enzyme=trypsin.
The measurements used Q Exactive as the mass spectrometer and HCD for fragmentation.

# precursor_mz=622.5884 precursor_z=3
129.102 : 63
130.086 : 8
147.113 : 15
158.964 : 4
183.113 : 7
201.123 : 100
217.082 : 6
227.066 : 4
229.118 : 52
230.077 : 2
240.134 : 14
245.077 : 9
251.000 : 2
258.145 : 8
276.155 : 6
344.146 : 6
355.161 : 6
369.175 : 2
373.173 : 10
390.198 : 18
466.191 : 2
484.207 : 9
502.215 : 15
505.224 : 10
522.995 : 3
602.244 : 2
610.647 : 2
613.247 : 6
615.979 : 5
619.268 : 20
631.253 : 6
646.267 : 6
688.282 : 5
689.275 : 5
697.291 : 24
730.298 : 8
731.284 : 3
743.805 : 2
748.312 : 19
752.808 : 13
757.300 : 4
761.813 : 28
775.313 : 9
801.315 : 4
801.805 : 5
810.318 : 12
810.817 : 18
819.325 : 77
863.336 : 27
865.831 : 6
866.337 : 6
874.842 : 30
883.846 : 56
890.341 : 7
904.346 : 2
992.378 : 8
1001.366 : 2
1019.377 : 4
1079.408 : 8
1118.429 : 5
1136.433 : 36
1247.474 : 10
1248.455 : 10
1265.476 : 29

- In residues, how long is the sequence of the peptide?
  A total of 16 residues.

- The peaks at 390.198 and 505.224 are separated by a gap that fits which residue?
  A gap of 115.026 fits aspartate (D), residue mass 115.027.

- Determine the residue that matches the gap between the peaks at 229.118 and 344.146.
  Delta = 115.028; match: aspartate (D) (residue mass 115.027).

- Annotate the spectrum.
    129.102 y1-H2O
  130.086 y1-NH3
  147.113 y1
  201.123 a2
  217.082 internal-SE
  227.066 internal-ED-H2O
  229.118 b2
  230.077 internal-ND
  245.077 internal-ED
  258.145 y2-H2O
  276.155 y2
  344.146 b3
  373.173 y3-NH3
  390.198 y3
  502.215 b9++
  505.224 y4
  602.244 y5-NH3
  619.268 y5
  688.282 y12-H2O++
  697.291 y12++
  730.298 y6-H2O
  731.284 y6-NH3
  748.312 y6
  752.808 y13-H2O++
  761.813 y13++
  810.318 y14-H2O++
  810.817 y14-NH3++
  819.325 y14++
  863.336 y7
  874.842 y15-H2O++
  883.846 y15++
  992.378 y8
  1079.408 y9
  1136.433 y10
  1248.455 y11-NH3
  1265.476 y11

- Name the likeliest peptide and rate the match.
  VEDEKEGSEDENDNEK - high, 99%